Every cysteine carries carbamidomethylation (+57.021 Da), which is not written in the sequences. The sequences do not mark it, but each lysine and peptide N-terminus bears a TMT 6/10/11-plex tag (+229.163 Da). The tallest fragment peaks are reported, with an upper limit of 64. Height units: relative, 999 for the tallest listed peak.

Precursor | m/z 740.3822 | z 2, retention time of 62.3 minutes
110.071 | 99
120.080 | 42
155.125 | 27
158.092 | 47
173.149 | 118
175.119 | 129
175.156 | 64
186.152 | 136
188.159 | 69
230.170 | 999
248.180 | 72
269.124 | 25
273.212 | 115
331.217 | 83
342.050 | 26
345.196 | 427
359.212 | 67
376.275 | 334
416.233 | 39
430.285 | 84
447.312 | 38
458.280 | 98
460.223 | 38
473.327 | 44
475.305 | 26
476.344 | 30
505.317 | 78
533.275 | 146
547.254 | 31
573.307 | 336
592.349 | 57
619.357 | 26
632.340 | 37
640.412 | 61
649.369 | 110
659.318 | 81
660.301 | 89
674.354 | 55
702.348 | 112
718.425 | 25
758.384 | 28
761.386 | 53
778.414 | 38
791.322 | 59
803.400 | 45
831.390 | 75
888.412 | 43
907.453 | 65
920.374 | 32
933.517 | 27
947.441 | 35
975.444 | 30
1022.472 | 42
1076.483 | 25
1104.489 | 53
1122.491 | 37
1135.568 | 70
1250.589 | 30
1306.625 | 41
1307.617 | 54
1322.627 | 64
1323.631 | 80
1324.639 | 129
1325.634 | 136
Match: DLDEEGSEK
P(correct): 0.99
Modified residues: only the fixed ones | Chemical formula: C56[13C]8H104N12[15N]2O25 | Theoretical neutral mass: 1478.7506 Da | Intensity explained: 56% | Cleavages seen: 8 of 8 | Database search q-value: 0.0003 | From protein: 17S U2 SnRNP complex component HTATSF1 (HTATSF1, O43719) | Residues: 573-581 | Taxon: Homo sapiens | Precursor neutral mass: 1478.750 Da | Stretches of unproven order: none
Peak identities: 230.170: whole tag, 345.196: b1, 573.307: b3, 376.275: y1, 702.348: b4, 649.369: y4, 458.280: b2, 430.285: a2, 505.317: y2, 831.390: b5, 1135.568: y8, 907.453: y6, 592.349: y3, 674.354: a4, 1104.489: b8, 761.386: y5-NH3, 803.400: a5, 888.412: b6, 1022.472: y7, 778.414: y5, 632.340: y4-NH3, 975.444: b7

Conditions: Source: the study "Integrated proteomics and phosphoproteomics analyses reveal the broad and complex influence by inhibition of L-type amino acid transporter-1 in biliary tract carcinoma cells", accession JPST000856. The sample comes from Homo sapiens. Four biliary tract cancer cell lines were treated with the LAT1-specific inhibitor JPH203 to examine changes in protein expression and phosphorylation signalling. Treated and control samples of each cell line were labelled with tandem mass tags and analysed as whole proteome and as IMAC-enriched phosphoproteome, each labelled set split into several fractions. Recorded for this sample: strain: HuCCT1; material: biliary tract cancer cells; extract: whole proteome. Digestion was done with trypsin. MS/MS acquired on Q Exactive.